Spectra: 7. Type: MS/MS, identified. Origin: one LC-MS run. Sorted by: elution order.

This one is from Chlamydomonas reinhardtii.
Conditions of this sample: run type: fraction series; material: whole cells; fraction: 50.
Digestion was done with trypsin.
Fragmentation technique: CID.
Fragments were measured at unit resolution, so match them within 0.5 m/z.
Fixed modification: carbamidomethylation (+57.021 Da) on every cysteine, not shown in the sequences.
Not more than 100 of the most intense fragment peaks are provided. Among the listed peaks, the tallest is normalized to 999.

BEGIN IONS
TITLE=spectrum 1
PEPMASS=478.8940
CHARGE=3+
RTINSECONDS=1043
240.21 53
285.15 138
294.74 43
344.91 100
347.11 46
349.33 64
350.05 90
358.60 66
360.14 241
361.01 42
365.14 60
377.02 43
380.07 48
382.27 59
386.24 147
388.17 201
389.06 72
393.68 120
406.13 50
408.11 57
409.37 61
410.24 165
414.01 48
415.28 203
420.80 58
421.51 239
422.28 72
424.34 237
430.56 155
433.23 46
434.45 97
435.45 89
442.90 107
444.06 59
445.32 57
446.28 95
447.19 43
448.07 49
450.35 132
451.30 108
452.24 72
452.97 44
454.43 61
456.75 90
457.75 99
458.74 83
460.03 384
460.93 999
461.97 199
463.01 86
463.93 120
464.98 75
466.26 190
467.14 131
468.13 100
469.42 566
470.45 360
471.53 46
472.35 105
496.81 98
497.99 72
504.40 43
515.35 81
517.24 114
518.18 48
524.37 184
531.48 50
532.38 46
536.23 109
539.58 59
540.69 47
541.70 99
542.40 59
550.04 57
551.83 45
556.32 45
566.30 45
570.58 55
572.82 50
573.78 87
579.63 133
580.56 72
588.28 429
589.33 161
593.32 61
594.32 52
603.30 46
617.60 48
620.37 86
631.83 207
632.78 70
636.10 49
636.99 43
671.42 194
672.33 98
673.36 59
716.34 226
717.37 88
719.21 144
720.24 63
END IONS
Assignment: ATYHGSVMAEPGSK - 99%
Monoisotopic mass: 1433.6609 Da; Explained intensity: 24%; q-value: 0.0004
Marked peaks: y4+ 388.17, y5+ 517.24, y6+ 588.28, y7+ 719.21, y7++ 360.14, y12++ 631.83, b7+ 716.34, b8++ 424.34, b9++ 460.03, b10++ 524.37, y4+ isotope 389.06, y5+ isotope 518.18, y6+ isotope 589.33, b7+ isotope 717.37, y7+ isotope 720.24

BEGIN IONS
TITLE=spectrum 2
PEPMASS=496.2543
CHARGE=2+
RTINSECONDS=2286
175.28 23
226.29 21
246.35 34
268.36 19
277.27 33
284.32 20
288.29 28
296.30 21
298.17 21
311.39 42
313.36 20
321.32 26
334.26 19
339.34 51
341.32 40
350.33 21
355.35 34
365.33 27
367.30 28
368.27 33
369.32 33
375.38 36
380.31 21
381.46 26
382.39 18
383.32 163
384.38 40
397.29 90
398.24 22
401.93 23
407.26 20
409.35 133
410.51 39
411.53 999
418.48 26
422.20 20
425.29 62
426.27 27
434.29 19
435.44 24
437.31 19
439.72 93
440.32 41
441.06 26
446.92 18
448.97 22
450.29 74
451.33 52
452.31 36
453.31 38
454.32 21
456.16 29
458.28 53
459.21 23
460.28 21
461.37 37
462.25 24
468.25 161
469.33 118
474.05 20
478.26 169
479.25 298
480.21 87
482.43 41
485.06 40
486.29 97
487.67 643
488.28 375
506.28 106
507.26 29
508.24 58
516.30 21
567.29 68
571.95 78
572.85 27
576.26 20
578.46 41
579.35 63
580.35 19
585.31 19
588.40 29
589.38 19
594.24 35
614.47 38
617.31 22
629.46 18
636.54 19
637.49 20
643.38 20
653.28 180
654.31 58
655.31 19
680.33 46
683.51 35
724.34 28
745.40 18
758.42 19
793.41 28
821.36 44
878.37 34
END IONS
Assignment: LGPAFMEAR - 99%
Monoisotopic mass: 990.4957 Da; Explained intensity: 40%; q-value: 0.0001
Marked peaks: y1+ 175.28, y4+ 506.28, y5+ 653.28, y6+ 724.34, y7+ 821.36, y7++ 411.53, y8+ 878.37, y8++ 439.72, b4+ 339.34, b5+ 486.29, b6+ 617.31, b5-H2O+ 468.25, p-H2O++ 487.67, y4+ isotope 507.26, y5+ isotope 654.31

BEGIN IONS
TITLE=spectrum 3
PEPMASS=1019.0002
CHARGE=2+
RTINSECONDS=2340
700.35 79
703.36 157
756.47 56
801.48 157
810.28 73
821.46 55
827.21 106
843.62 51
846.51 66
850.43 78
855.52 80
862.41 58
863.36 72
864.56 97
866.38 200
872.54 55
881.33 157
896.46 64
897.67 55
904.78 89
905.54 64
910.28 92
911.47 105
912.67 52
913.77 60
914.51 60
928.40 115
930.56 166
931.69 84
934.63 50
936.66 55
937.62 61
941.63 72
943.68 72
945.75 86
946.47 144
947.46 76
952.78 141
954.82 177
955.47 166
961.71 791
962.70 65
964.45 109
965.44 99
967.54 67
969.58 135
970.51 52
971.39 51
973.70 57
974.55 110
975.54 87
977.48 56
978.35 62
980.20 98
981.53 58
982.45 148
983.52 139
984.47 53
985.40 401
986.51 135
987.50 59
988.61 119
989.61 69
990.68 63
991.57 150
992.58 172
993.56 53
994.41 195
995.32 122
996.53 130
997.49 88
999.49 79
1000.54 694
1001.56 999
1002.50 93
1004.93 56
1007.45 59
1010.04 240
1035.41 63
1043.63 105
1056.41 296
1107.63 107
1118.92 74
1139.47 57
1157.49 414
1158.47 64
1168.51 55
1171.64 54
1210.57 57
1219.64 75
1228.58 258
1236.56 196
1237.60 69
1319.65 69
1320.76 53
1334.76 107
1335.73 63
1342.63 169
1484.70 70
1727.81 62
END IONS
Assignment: DRNSTEYKLETFGSVYK - 99%
Monoisotopic mass: 2035.9851 Da; Explained intensity: 27%; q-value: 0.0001
Marked peaks: y6+ 700.35, y7+ 801.48, y8+ 930.56, y9+ 1043.63, y10+ 1171.64, y11+ 1334.76, y16++ 961.71, b6+ 703.36, b7+ 866.38, b8+ 994.41, b9+ 1107.63, b10+ 1236.56, b12+ 1484.70, b15+ 1727.81, b15++ 864.56, b8-NH3+ 977.48, b10-NH3+ 1219.64, b11-H2O+ 1319.65, p-H2O++ 1010.04, y8+ isotope 931.69, b8+ isotope 995.32, b10+ isotope 1237.60, y11+ isotope 1335.73

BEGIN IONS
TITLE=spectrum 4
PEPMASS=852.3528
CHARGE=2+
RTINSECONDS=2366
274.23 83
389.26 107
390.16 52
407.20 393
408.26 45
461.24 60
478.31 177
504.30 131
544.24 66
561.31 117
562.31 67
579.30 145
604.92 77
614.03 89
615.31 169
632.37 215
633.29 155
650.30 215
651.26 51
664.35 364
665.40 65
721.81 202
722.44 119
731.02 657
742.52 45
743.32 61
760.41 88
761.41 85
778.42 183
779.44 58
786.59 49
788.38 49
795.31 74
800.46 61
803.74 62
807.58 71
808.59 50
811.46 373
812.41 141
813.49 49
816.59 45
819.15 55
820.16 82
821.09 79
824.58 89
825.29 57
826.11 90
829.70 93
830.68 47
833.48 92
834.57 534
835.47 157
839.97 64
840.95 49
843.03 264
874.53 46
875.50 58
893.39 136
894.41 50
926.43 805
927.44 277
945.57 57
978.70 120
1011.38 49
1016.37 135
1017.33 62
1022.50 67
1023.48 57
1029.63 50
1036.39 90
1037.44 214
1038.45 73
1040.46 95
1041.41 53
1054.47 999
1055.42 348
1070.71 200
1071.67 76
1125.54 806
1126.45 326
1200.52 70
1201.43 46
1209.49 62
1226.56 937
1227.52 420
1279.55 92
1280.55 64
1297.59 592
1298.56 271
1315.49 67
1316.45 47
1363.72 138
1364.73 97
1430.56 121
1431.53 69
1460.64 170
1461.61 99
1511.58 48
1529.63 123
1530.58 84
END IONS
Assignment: NEYATAQDFCDDVR - 99%
Monoisotopic mass: 1702.6893 Da; Explained intensity: 71%; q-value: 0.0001
Marked peaks: y2+ 274.23, y3+ 389.26, y4+ 504.30, y5+ 664.35, y6+ 811.46, y7+ 926.43, y8+ 1054.47, y9+ 1125.54, y10+ 1226.56, y10++ 614.03, y11+ 1297.59, y12+ 1460.64, y12++ 731.02, b3+ 407.20, b4+ 478.31, b5+ 579.30, b6+ 650.30, b7+ 778.42, b8+ 893.39, b9+ 1040.46, b10+ 1200.52, b11+ 1315.49, b12+ 1430.56, b13+ 1529.63, y8-H2O+ 1036.39, y8-NH3+ 1037.44, y10-NH3+ 1209.49, y11-H2O+ 1279.55, y12-H2O++ 721.81, b4-NH3+ 461.24, b5-H2O+ 561.31, b6-H2O+ 632.37, b7-H2O+ 760.41, b8-H2O+ 875.50, b9-H2O+ 1022.50, b13-H2O+ 1511.58, b3+ isotope 408.26, b6+ isotope 651.26, y5+ isotope 665.40, b7+ isotope 779.44, y6+ isotope 812.41, b8+ isotope 894.41, y7+ isotope 927.44, y8-NH3+ isotope 1038.45, b9+ isotope 1041.41, y8+ isotope 1055.42, y9+ isotope 1126.45, b10+ isotope 1201.43, y10+ isotope 1227.52, b11+ isotope 1316.45, b12+ isotope 1431.53, y12+ isotope 1461.61, b13+ isotope 1530.58

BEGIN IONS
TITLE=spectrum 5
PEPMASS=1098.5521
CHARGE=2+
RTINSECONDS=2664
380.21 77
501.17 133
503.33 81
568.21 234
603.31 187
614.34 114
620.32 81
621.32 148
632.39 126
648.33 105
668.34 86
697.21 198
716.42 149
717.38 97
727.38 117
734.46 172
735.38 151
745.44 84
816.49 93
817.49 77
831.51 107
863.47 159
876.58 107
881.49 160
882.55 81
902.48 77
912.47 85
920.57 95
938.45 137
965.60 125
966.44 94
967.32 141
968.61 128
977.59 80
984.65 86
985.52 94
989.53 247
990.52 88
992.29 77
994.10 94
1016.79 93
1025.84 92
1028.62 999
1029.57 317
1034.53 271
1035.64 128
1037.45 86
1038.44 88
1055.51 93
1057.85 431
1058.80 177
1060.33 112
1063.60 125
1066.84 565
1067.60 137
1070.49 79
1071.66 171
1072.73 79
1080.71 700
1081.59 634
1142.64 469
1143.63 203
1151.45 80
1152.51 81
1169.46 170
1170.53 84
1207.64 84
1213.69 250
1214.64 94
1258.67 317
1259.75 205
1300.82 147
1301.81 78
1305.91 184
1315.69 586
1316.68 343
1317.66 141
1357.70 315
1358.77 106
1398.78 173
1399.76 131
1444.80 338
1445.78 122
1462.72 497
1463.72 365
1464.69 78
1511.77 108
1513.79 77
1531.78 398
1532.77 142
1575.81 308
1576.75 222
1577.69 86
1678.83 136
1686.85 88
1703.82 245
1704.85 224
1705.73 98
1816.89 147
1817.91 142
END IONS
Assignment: EHLLQIM(+15.99)GPTASAYSTAYVK - 99%
Monoisotopic mass: 2195.0933 Da; Explained intensity: 33%; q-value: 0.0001
Marked peaks: y6+ 668.34, y7+ 831.51, y8+ 902.48, y9+ 989.53, y12+ 1258.67, y13+ 1315.69, y14+ 1462.72, y15+ 1575.81, y16+ 1703.82, y17+ 1816.89, y18++ 965.60, b3+ 380.21, b5+ 621.32, b6+ 734.46, b7+ 881.49, b8+ 938.45, b11+ 1207.64, y16-NH3+ 1686.85, b5-H2O+ 603.31, b6-H2O+ 716.42, b7-H2O+ 863.47, b8-H2O+ 920.57, b14-NH3+ 1511.77, b7+ isotope 882.55, y9+ isotope 990.52, y12+ isotope 1259.75, y13+ isotope 1316.68, y14+ isotope 1463.72, y15+ isotope 1576.75, y16+ isotope 1704.85, y17+ isotope 1817.91

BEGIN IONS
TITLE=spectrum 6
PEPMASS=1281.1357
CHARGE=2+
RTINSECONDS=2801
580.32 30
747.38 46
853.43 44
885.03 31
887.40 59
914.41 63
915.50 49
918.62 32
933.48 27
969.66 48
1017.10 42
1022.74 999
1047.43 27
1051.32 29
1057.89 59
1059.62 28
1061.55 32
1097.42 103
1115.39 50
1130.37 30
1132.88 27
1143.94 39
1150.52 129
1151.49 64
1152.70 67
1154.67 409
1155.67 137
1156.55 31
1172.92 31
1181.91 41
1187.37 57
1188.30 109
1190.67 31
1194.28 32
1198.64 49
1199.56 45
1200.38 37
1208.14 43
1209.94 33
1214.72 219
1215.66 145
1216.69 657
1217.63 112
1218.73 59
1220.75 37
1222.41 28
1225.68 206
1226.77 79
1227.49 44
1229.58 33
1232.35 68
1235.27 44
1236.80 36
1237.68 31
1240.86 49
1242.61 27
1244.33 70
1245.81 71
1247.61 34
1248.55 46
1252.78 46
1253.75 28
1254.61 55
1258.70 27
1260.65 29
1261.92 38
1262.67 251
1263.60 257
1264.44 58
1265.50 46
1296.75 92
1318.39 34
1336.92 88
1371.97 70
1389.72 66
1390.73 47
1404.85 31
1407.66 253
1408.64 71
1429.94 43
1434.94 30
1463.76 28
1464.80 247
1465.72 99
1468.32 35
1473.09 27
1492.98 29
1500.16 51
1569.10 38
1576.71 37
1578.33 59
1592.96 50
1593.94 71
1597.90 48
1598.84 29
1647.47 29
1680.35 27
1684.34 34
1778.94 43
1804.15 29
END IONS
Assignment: SSSAGGAPPAGEQPAAAPGLGAEAEAALR - 90%
Monoisotopic mass: 2560.2518 Da; Explained intensity: 39%; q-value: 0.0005
Marked peaks: y9+ 887.40, y12+ 1154.67, y13+ 1225.68, y14+ 1296.75, y16+ 1464.80, y17+ 1592.96, y19+ 1778.94, y22++ 1022.74, y26++ 1150.52, b13+ 1097.42, b17+ 1407.66, b15-H2O+ 1247.61, b15-NH3+ 1248.55, b17-H2O+ 1389.72, y12+ isotope 1155.67, y13+ isotope 1226.77, b17+ isotope 1408.64, y16+ isotope 1465.72

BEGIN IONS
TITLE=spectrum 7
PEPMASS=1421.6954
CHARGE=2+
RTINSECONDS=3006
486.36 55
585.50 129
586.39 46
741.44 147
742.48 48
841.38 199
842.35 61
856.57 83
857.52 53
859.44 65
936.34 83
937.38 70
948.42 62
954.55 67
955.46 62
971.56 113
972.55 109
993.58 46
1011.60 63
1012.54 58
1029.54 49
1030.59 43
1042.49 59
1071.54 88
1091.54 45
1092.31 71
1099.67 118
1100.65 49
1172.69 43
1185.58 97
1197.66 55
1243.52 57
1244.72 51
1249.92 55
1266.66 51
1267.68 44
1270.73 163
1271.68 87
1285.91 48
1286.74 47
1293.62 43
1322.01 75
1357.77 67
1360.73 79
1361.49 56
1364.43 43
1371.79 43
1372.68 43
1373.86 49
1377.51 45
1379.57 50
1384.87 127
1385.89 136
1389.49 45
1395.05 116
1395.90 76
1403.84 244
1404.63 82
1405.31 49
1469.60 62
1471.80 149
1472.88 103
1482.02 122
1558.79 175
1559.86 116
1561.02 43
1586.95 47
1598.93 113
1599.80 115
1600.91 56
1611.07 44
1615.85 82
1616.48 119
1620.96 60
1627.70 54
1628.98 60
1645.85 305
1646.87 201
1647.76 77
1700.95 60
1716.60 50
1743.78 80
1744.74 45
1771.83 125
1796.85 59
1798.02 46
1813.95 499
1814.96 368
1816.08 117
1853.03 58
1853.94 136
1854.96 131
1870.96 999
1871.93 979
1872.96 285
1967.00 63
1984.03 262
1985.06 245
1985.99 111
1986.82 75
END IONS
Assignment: EAASLDSNALGPASSSNGNGADDGVVLVVR - 99%
Monoisotopic mass: 2841.3741 Da; Explained intensity: 54%; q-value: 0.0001
Marked peaks: y4+ 486.36, y5+ 585.50, y7+ 741.44, y8+ 856.57, y9+ 971.56, y10+ 1042.49, y11+ 1099.67, y13+ 1270.73, y14+ 1384.87, y15+ 1471.80, y16+ 1558.79, y17+ 1645.85, y19+ 1813.95, y20+ 1870.96, y20++ 936.34, y21+ 1984.03, b9+ 859.44, b10+ 972.55, b11+ 1029.54, b13+ 1197.66, b15+ 1371.79, b19+ 1743.78, y19-NH3+ 1796.85, y20-H2O+ 1853.03, y21-NH3+ 1967.00, b9-H2O+ 841.38, b11-H2O+ 1011.60, b14-H2O+ 1266.66, y20-NH3+ or b21-H2O+ 1853.94, y5+ isotope 586.39, y7+ isotope 742.48, y8+ isotope 857.52, y11+ isotope 1100.65, y13+ isotope 1271.68, b15+ isotope 1372.68, y14+ isotope 1385.89, y15+ isotope 1472.88, y16+ isotope 1559.86, y17+ isotope 1646.87, b19+ isotope 1744.74, y19-NH3+ isotope 1798.02, y19+ isotope 1814.96, y21+ isotope 1985.06